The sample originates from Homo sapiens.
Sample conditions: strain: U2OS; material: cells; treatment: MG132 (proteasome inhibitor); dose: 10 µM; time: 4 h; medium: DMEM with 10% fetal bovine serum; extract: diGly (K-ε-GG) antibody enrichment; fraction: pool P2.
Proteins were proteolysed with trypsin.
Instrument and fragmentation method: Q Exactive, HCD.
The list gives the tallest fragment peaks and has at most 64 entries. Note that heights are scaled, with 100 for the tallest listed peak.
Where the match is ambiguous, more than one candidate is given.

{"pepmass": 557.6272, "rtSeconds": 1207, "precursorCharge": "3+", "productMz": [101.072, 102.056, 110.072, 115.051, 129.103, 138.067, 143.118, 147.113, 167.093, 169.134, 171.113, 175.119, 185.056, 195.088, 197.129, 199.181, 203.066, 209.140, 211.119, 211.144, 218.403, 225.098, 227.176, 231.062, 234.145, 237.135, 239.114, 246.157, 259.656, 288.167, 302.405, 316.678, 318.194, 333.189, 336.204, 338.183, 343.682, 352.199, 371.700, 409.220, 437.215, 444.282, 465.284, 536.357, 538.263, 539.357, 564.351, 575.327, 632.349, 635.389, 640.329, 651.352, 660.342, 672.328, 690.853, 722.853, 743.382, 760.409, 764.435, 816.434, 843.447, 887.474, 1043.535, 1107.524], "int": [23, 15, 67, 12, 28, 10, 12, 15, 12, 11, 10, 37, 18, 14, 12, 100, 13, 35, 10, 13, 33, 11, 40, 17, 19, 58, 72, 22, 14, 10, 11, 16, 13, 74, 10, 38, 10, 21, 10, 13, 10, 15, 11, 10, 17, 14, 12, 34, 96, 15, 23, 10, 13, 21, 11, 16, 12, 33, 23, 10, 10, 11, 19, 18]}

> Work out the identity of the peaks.
* 101.072 = Imm-Q
* 102.056 = Imm-E
* 110.072 = Imm-H
* 143.118 = int(VA-28)
* 171.113 = int(VA)
* 175.119 = y1
* 199.181 = a2
* 209.140 = int(HV-28)
* 211.119 = int(TH-28)
* 227.176 = b2
* 237.135 = int(HV)
* 239.114 = int(TH)
* 246.157 = y2
* 288.167 = y4(2+)
* 316.678 = y5(2+)
* 333.189 = y3
* 338.183 = int(THV)
* 352.199 = int(LTH)
* 371.700 = y6-18(2+)
* 409.220 = int(THVA)
* 437.215 = int(HVAE)
* 465.284 = b4
* 536.357 = a5
* 564.351 = b5
* 575.327 = y4
* 632.349 = y5
* 635.389 = b6
* 640.329 = y11-64(2+)
* 672.328 = y11(2+)
* 690.853 = y12-64(2+)
* 722.853 = y12(2+)
* 743.382 = y6-17
* 760.409 = y6
* 764.435 = b7
* 843.447 = y7-64
* 1107.524 = y9

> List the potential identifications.
ILTHVAEM[+15.9949]QGK[+114.0429]SAR (secure)